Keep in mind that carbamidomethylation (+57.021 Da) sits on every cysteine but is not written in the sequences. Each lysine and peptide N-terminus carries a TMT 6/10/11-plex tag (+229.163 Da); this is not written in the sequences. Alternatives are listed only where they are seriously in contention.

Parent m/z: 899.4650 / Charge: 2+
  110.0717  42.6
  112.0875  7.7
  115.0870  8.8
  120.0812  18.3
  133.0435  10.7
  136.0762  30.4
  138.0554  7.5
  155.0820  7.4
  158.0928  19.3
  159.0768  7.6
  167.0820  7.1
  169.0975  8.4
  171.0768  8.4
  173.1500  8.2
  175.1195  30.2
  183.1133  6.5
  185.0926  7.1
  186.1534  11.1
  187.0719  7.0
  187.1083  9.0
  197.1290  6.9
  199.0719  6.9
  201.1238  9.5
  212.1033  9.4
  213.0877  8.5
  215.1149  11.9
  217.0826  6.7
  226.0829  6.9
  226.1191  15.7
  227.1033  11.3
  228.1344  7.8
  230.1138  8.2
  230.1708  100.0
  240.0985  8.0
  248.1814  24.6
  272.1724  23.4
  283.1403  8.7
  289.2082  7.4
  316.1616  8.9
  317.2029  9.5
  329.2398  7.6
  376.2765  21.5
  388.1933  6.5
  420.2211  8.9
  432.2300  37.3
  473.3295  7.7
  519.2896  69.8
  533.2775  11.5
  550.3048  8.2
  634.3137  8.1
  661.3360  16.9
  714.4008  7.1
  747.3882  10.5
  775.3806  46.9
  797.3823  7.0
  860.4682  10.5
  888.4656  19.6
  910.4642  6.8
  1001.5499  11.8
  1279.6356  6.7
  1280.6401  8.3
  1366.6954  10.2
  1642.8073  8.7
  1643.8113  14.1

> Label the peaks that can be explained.
tag ion: 230.1708
y5: 519.2896
b5: 775.3806
b2: 432.2300
imm. Y: 136.0762
y1: 175.1195
b6: 888.4656
y1-NH3: 158.0928
b4: 661.3360
y2-NH3: 215.1149
b7: 1001.5499
b3: 533.2775
a5: 747.3882
a6: 860.4682
y12: 1366.6954
b1: 317.2029
internal TQ-H2O: 212.1033
internal VS: 187.1083
y3-NH3: 316.1616
y4: 420.2211
internal VS-H2O: 169.0975
b9 isotope: 1280.6401
internal TQ: 230.1138
y6: 634.3137
internal NL: 228.1344
imm. R-NH3: 112.0875
internal TG: 159.0768
a1: 289.2082
y7: 797.3823
internal DT-H2O: 199.0719
y8: 910.4642
internal DT: 217.0826
b9: 1279.6356

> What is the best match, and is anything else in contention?
SDTQNLLYN[Deamidated]VSTGR - confident

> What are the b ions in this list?
b1, b2, b3, b4, b5, b6, b7 and b9.

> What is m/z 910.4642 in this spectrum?
The annotation at m/z 910.4642 is y8, which stands for the last 8 residues (LYNVSTGR), charge 1+.